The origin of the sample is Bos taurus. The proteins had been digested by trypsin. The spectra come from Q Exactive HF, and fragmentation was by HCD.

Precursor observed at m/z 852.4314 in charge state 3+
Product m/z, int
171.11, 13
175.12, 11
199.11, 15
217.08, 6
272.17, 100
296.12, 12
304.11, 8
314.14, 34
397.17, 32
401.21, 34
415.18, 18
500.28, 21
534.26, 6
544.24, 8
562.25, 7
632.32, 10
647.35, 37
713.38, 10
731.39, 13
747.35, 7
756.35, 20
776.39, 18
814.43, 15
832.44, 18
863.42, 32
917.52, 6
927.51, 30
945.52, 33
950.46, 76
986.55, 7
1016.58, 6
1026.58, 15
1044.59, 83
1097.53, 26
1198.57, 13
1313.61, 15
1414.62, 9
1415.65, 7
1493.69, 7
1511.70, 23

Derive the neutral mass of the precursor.
With 1.00728 as the proton mass, (m/z − 1.00728) × 3 = 2554.272 Da.

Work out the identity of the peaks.
175.12 -> y1 +R, 272.17 -> y2 +P, 401.21 -> y3 +E, 500.28 -> y4 +V, 647.35 -> y5 +F, 776.39 -> y6 +E, 863.42 -> y7 +S, 950.46 -> y8 +S, 1097.53 -> y9 +F, 1198.57 -> y10 +T, 1313.61 -> y11 +D, 1511.70 -> y13 +PT, 756.35 -> y13^2, 632.32 -> b5, 731.39 -> b6 +V, 832.44 -> b7 +T, 945.52 -> b8 +L, 1044.59 -> b9 +V, 1493.69 -> y13-18, 747.35 -> y13-18^2, 713.38 -> b6-18, 814.43 -> b7-18, 927.51 -> b8-18, 1026.58 -> b9-18, 171.11 -> int PT-28, 199.11 -> int PT, 217.08 -> int TD, 296.12 -> int PTD-18, 314.14 -> int PTD, 415.18 -> int PTDT, 562.25 -> int PTDTF

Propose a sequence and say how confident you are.
#1 FFLHSVTLVPTDTFSSEFVEPR | confident, 99%

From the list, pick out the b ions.
b5, b6, b7, b8 and b9.

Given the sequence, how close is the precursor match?
We calculate m/z 852.4321, so the error is -0.8 ppm.